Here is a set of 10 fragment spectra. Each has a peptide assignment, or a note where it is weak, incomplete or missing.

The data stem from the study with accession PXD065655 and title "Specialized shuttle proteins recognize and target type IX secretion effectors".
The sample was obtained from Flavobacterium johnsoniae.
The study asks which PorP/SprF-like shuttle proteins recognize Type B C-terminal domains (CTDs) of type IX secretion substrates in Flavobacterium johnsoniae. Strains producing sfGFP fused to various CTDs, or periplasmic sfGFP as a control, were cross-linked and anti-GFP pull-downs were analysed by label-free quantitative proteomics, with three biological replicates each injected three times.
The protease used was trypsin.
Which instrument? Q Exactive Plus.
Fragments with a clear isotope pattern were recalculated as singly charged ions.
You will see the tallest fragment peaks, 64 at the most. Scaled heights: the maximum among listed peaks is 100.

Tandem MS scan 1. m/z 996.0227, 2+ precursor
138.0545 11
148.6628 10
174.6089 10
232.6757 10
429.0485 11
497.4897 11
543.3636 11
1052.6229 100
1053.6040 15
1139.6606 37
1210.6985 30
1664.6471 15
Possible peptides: {"YLQGTSMASPNAAGVAALIR": "40%", "FLQGTSM(ox)ASPNAAGVAALIR": "20%"}
Another sequence also explains some of the peaks.
Fragment annotation (top candidate): 543.3636 [y5+], 1052.6229 [y11+], 1139.6606 [y12+], 1210.6985 [y13+]

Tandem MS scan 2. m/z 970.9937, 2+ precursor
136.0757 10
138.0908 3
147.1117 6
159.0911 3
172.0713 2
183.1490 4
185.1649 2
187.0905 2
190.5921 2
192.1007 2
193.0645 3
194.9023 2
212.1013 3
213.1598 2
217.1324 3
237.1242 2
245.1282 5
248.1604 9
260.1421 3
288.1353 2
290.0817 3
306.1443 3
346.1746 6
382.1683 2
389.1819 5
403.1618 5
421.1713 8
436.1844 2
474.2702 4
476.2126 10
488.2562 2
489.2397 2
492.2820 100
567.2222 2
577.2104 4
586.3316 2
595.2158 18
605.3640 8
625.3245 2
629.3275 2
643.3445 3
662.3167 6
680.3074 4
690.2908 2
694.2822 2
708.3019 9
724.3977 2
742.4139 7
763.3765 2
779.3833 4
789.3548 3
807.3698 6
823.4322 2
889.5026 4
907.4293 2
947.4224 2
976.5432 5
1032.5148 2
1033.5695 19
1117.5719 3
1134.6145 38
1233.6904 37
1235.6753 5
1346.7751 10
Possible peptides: {"TGFDM(ox)IVTGNGQVIPFTK": "90%"}
Calculated monoisotopic mass: 1939.9713 Da
Fragment annotation: 147.1117 [y1+], 248.1604 [y2+], 288.1353 [b3-H2O+], 306.1443 [b3+], 346.1746 [internal-PFT], 403.1618 [b4-H2O+], 421.1713 [b4+], 474.2702 [y4-H2O+], 492.2820 [y4+], 605.3640 [y5+], 889.5026 [y8+]

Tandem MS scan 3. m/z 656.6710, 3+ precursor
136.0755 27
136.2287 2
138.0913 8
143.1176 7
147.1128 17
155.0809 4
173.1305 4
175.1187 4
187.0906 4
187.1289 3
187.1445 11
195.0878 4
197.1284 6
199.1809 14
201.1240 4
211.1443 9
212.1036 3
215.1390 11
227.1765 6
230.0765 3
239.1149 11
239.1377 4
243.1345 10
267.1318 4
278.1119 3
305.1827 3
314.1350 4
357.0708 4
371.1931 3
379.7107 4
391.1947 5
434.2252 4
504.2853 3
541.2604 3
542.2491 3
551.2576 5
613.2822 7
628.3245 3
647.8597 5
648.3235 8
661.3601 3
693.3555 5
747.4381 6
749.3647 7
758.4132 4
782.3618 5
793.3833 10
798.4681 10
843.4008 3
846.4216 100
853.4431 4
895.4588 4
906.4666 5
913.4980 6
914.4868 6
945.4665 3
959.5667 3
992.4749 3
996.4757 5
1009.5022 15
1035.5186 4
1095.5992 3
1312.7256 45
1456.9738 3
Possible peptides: {"FDKIIYDNIPTDVEASK": "99%"}
Calculated monoisotopic mass: 1966.9888 Da
Fragment annotation: 136.0755 [immonium Y], 147.1128 [y1+], 305.1827 [y3+], 314.1350 [internal-PTD], 391.1947 [b3+], 434.2252 [y4+], 504.2853 [b4+], 542.2491 [internal-PTDVE], 613.2822 [internal-PTDVEA], 648.3235 [y6+], 749.3647 [y7+], 846.4216 [y8+], 895.4588 [b7+], 992.4749 [b8-NH3+], 1009.5022 [b8+]

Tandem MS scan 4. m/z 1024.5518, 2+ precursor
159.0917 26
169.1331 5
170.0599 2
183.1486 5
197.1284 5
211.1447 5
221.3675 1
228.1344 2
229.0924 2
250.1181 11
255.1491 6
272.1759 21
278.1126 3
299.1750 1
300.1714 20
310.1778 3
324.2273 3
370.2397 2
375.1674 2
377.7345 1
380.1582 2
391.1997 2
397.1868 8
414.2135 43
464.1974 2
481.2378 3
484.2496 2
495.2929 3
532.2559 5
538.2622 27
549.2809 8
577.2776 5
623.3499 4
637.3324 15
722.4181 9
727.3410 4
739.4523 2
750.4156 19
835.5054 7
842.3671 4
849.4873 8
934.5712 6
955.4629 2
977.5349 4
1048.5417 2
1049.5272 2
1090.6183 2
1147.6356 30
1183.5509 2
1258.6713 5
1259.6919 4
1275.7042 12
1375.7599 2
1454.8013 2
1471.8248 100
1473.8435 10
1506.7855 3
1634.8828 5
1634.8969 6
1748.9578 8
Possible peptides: {"WLNYPVQGLQVLVGGNYK": "99%"}
Calculated monoisotopic mass: 2047.0891 Da
Fragment annotation: 159.0917 [immonium W], 169.1331 [internal-PV-CO], 197.1284 [internal-PV], 228.1344 [internal-LN], 229.0924 [internal-GGN], 250.1181 [internal-NY-CO], 272.1759 [a2+], 278.1126 [internal-NY], 300.1714 [b2+], 310.1778 [y2+], 375.1674 [internal-NYP], 391.1997 [internal-LNY], 397.1868 [b3-NH3+], 414.2135 [b3+], 481.2378 [y4+], 495.2929 [internal-PVQGL], 538.2622 [y5+], 549.2809 [a4+], 577.2776 [b4+], 623.3499 [internal-PVQGLQ], 637.3324 [y6+], 750.4156 [y7+], 849.4873 [y8+], 977.5349 [y9+], 1090.6183 [y10+], 1147.6356 [y11+], 1258.6713 [y12-NH3+], 1275.7042 [y12+], 1454.8013 [y14-NH3+], 1471.8248 [y14+], 1634.8969 [y15+], 1748.9578 [y16+]

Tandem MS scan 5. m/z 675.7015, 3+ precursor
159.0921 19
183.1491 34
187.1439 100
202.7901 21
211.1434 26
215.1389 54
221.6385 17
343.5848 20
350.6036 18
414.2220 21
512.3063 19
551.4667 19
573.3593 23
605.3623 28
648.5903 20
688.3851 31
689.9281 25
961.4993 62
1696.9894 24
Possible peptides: {"TLSPIPLAEAASWDLEAIK": "90%"}
Calculated monoisotopic mass: 2024.0830 Da
Fragment annotation: 159.0921 [immonium W], 183.1491 [internal-PI-CO], 187.1439 [a2+], 211.1434 [internal-PI], 215.1389 [b2+], 221.6385 [y4-H2O++], 512.3063 [b5+], 573.3593 [y5+], 688.3851 [y6+], 961.4993 [y8+]

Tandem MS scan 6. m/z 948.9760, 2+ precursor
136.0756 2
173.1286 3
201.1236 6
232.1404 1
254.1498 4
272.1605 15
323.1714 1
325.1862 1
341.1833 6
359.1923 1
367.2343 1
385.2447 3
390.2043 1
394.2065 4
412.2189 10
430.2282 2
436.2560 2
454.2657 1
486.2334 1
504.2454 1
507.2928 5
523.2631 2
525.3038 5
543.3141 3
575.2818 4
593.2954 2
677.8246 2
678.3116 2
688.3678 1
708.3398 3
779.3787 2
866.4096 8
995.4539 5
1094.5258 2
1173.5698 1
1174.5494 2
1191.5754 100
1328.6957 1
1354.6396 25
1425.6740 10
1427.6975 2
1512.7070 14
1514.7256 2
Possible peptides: {"SLALSAYPVESAGQGAYGR": "98%"}
Calculated monoisotopic mass: 1895.9377 Da
Fragment annotation: 136.0756 [immonium Y], 173.1286 [a2+], 201.1236 [b2+], 232.1404 [y2+], 254.1498 [b3-H2O+], 272.1605 [b3+], 367.2343 [b4-H2O+], 385.2447 [b4+], 454.2657 [b5-H2O+], 523.2631 [y5+], 525.3038 [b6-H2O+], 543.3141 [b6+], 677.8246 [y13++], 688.3678 [b7-H2O+], 708.3398 [y7+], 779.3787 [y8+], 866.4096 [y9+], 995.4539 [y10+], 1094.5258 [y11+], 1173.5698 [y12-H2O+], 1174.5494 [y12-NH3+], 1191.5754 [y12+], 1354.6396 [y13+], 1425.6740 [y14+], 1512.7070 [y15+]

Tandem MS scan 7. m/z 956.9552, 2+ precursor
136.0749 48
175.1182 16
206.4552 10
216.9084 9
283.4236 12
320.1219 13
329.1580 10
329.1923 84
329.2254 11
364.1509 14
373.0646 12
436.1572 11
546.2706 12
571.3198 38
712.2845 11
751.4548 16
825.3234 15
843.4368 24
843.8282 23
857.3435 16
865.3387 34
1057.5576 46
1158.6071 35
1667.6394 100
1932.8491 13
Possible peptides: {"AEYYNNTTLSGQPEAVR": "90%"}
Calculated monoisotopic mass: 1911.8963 Da
Fragment annotation: 136.0749 [immonium Y], 175.1182 [y1+], 364.1509 [b3+], 571.3198 [y5+], 843.4368 [y8+], 1057.5576 [y10+], 1158.6071 [y11+]

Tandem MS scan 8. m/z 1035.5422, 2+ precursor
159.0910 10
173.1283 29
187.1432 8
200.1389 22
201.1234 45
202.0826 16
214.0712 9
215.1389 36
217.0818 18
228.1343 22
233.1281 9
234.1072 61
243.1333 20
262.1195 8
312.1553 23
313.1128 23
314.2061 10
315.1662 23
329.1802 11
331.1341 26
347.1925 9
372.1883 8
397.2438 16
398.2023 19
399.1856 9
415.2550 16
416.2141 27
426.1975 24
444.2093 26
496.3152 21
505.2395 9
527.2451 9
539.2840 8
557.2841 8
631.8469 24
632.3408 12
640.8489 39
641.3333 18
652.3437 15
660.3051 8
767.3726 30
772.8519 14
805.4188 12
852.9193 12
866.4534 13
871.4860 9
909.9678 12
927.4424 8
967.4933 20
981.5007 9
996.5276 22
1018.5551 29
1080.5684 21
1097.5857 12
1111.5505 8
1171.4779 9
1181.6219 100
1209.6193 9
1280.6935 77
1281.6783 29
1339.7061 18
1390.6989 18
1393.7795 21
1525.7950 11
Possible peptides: {"TVLTVDKNFYVIESNITN": "99%"}
Calculated monoisotopic mass: 2069.0681 Da
Fragment annotation: 173.1283 [a2+], 187.1432 [internal-LT-CO], 200.1389 [internal-NI-CO], 201.1234 [b2+], 202.0826 [internal-SN], 215.1389 [internal-LT], 217.0818 [y2-NH3+], 228.1343 [internal-NI], 234.1072 [y2+], 243.1333 [internal-IE], 262.1195 [internal-NF], 314.2061 [b3+], 315.1662 [internal-SNI], 329.1802 [y3-H2O+], 347.1925 [y3+], 397.2438 [b4-H2O+], 415.2550 [b4+], 416.2141 [internal-SNIT], 444.2093 [y4-NH3+], 496.3152 [b5-H2O+], 505.2395 [internal-DKNF], 631.8469 [b11-H2O++], 632.3408 [b11-NH3++], 640.8489 [b11++], 805.4188 [b14++], 871.4860 [b8+], 1018.5551 [b9+], 1181.6219 [b10+], 1280.6935 [b11+], 1393.7795 [b12+]

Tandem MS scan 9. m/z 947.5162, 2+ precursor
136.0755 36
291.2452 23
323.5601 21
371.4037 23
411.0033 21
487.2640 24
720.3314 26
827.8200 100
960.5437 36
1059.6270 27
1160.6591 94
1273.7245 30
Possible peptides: {"ASAYEVITVSNISVLATR": "60%"}
Fragment annotation: 136.0755 [immonium Y], 960.5437 [y9+], 1059.6270 [y10+], 1160.6591 [y11+], 1273.7245 [y12+]

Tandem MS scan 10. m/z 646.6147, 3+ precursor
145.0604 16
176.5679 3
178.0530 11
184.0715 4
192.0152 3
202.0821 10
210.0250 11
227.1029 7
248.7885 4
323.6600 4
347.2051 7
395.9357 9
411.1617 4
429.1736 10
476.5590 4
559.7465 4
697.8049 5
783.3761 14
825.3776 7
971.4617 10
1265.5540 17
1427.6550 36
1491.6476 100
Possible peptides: {"SGGSGTPEFM(ox)STHPSDATR": "99%"}
Calculated monoisotopic mass: 1936.8221 Da
Fragment annotation: 145.0604 [b2+], 184.0715 [b3-H2O+], 202.0821 [b3+], 227.1029 [internal-PE], 323.6600 [y6++], 347.2051 [y3+], 429.1736 [b6-H2O+], 559.7465 [y10++], 697.8049 [y12++], 783.3761 [y7+], 825.3776 [y15++], 971.4617 [y9+], 1265.5540 [y11+], 1427.6550 [y13-CH4SO+], 1491.6476 [y13+]